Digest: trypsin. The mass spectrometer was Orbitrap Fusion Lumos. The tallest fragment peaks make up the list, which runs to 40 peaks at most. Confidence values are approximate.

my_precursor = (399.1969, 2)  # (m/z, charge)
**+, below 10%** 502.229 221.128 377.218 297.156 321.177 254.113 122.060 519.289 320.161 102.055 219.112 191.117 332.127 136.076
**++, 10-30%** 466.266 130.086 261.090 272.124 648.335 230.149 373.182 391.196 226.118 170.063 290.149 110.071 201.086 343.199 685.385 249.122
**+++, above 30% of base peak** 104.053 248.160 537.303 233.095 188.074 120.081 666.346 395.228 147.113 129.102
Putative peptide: MEAAFTK (firm)
Formula: C35H56N8O11S
Error: +0.4 ppm
Explained intensity: 82%
Precursor neutral mass: 796.379 Da
Order taken from the database: none
Fragment assignments: E immonium at 102.055, M immonium at 104.053, F immonium at 120.081, y1-H2O at 129.102, y1-NH3 at 130.086, y1 at 147.113, int(AF-CO) at 191.117, int(EA) at 201.086, int(AF) at 219.112, int(FT-CO) at 221.128, y2-H2O at 230.149, a2 at 233.095, y2 at 248.160, int(FT) at 249.122, int(EAA-H2O) at 254.113, b2 at 261.090, int(EAA) at 272.124, int(AAF) at 290.149, int(AFT) at 320.161, b3 at 332.127, y3-H2O at 377.218, int(AAFT) at 391.196, y3 at 395.228, y4 at 466.266, y5-H2O at 519.289, y5 at 537.303, y6-H2O at 648.335, y6 at 666.346